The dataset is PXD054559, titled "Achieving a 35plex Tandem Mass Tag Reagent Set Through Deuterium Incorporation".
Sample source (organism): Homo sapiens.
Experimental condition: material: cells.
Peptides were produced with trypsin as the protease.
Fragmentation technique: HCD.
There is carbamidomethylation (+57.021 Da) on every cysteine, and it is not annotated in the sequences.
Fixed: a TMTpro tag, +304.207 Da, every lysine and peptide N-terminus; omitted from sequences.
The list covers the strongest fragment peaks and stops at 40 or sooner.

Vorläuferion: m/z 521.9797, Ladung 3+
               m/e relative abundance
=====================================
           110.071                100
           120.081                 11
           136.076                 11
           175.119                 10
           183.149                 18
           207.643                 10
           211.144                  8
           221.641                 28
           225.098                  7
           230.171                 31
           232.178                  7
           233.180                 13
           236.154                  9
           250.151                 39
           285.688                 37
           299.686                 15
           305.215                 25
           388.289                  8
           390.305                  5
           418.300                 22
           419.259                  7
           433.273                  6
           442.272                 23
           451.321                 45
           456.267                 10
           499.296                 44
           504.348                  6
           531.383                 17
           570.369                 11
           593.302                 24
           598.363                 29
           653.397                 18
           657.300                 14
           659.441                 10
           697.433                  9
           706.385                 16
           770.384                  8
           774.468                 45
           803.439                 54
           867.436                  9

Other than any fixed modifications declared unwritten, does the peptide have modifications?
No reportable modification.

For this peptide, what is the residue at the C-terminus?
Lysine (K).

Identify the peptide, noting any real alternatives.
LIQDHMAK, probability 0.99

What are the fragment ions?
110.071: imm H | 451.321: y1 | 774.468: b4 | 305.215: intact tag | 418.300: b1 | 653.397: y3 | 531.383: b2 | 659.441: b3 | 456.267: b5++ | 504.348: y2-H2O | 390.305: a1

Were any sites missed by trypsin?
Zero.

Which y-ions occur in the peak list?
y1 and y3.